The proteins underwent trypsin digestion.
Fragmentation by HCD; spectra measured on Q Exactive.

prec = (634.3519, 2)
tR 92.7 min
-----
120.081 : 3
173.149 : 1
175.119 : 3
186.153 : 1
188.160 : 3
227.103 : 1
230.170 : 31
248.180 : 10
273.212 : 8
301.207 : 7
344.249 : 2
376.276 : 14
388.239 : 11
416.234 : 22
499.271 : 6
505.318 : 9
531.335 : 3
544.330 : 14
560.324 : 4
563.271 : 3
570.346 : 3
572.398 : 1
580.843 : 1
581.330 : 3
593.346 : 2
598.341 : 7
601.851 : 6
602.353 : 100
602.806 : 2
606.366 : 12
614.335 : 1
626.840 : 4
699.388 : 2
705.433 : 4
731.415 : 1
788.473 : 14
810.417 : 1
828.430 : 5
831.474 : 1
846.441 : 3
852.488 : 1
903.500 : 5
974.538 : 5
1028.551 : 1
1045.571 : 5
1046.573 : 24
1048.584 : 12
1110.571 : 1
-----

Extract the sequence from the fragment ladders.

In neutral form, the 2+ precursor at m/z 634.3519 has a mass of 1266.689 Da.

Series: y; read from: C-terminus; start: water plus a proton (19.018):
y1 376.276: +357.258 = K(+229.16)
y2 505.318: +129.042 = E
y3 606.366: +101.048 = T
y4 705.433: +99.067 = V
From the last y ion to the whole peptide (MH+): 562.26 = a gap that could be M(+15.99) + W, after taking off the terminal +229.16

b ladder (N-terminus first), start = proton (1.007):
b1 301.207: +300.200 = A with the terminal +229.16
b2 416.234: +115.027 = D
b3 563.271: +147.037 = M(+15.99)

The match is [TMT6plex]-ADM[Oxidation]VTEK[TMT6plex] (calculated mass 1266.690 Da).

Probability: 0.99
Annotation:
602.35 → precursor-64^2
230.17 → whole tag
416.23 → b2
376.28 → y1
788.47 → y5-64
606.37 → y3
388.24 → a2
505.32 → y2
273.21 → a1
598.34 → b4-64
301.21 → b1
499.27 → b3-64
903.50 → y6-64
828.43 → b6-64
705.43 → y4
563.27 → b3
699.39 → b5-64